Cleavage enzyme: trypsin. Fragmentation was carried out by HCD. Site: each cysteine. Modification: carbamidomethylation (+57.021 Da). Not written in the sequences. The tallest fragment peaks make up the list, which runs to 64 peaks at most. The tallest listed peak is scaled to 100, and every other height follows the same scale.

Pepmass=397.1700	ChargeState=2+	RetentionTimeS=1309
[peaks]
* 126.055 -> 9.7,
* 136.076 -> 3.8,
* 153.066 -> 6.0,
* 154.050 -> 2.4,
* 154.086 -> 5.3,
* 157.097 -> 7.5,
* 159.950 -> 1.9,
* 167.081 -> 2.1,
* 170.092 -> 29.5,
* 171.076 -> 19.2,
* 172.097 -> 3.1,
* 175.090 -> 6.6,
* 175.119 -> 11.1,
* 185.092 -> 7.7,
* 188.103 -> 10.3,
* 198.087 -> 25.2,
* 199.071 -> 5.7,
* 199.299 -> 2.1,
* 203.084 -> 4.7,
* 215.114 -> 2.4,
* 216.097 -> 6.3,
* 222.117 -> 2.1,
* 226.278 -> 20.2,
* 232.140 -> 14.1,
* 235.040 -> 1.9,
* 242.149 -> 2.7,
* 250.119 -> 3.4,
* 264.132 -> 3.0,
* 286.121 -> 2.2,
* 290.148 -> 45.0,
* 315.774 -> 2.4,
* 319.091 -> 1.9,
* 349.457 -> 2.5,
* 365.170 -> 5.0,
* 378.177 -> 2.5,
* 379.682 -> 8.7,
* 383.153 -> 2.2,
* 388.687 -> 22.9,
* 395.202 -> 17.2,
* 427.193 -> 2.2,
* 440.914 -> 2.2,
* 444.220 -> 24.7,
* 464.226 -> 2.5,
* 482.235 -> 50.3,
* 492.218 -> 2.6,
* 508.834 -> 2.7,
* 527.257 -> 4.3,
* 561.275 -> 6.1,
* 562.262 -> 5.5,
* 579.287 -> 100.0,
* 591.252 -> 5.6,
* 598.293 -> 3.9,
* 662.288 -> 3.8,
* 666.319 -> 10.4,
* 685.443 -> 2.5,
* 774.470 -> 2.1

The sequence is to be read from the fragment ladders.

With m/z 397.1700 and charge 2+, the precursor has a neutral mass of 792.325 Da.

The y series is read from the C-terminus and starts from water plus a proton (19.018):
y1 175.119: +156.101 = R
y2 290.148: +115.029 = D
y4 444.220: +154.072 = a gap (could be G + P, in either order)
y5 591.252: +147.032 = M(+15.99)
y6 662.288: +71.036 = A
MH+ - last y ion: 131.04 = M

So far the sequence reads MAM[Oxidation][gap 154.072]DR, with masses in place of the unread parts.

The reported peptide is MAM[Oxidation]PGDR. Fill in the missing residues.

- PG: calculated 154.074, observed 154.072
Whole peptide: calculated 792.326 Da, measured 792.325.

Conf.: 98%
Annotated peaks: a2 (175.090), y1 (175.119), b2 (203.084), b3-CH4SO (286.121), y2 (290.148), precursor-CH4SO++ (365.170), y4-NH3 (427.193), y4 (444.220), y5-CH4SO (527.257), y5 (591.252), y6-CH4SO (598.293), y6 (662.288)